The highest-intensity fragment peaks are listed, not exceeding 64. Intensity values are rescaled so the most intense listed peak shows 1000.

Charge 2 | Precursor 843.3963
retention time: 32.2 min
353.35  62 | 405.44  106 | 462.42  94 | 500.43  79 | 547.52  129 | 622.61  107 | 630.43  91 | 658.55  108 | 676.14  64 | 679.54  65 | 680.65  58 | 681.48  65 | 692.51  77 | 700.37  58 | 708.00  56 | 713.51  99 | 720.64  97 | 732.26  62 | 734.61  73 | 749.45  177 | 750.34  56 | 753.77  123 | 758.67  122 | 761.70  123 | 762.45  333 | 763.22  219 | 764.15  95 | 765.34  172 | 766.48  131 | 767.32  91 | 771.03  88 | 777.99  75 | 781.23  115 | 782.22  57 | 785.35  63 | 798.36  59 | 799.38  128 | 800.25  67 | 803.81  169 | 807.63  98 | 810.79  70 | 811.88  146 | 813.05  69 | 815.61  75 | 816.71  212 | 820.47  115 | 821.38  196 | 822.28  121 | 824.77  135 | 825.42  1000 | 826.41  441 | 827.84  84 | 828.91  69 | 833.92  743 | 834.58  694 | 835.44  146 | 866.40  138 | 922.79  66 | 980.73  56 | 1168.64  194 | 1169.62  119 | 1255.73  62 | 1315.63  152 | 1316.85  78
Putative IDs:
  AVTVM(ox)STNTSMAASGNK: very high, 99%
Mods: oxidation on M5 | Molecular formula: C66H116N20O27S2 | Share of listed intensity explained: 25% | Protein match: Host cell factor (Hcf, Q9V4C8) | Position in protein: 918-934 | Observed mass: 1684.778 Da
Ions assigned: y4 (405.44), y6 +AA (547.52), y8 +SM (765.34), y9 +T (866.40), y12 +STN (1168.64), y13 +M(ox) (1315.63), y13 2+ (658.55), y14 2+ +V (708.00), y15 2+ +T (758.67), b8 (820.47), b4-H2O (353.35), b5-H2O (500.43), parent-H2O 2+ (833.92), y12 isotope (1169.62)

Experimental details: Species: Drosophila melanogaster. The protease here was trypsin. Fragmentation technique: CID. The fragment scans are low resolution (about ±0.5 m/z).